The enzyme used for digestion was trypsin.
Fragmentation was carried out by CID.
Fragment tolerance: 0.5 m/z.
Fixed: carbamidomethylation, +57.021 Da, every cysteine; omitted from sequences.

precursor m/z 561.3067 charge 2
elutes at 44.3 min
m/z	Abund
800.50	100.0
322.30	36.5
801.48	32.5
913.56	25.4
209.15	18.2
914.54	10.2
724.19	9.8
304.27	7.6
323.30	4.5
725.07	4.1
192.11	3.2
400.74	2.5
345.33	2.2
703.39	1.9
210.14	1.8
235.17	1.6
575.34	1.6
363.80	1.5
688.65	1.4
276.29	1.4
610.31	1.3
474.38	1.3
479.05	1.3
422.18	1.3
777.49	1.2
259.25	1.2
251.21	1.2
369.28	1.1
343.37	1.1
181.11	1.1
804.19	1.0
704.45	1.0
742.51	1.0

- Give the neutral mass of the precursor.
  The expression (m/z − 1.00728) × 2 evaluates to 1120.599 Da.

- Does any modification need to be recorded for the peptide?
  No, nothing to report.

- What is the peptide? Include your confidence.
  AHLPQTEGLR
Estimated probability: 99%

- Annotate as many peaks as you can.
  192.11: b2-NH3, 209.15: b2, 304.27: b3-H2O, 322.30: b3, 345.33: y3, 400.74: y7^2+, 474.38: y4, 777.49: b7, 800.50: y7, 801.48: y7 13C, 913.56: y8, 914.54: y8 13C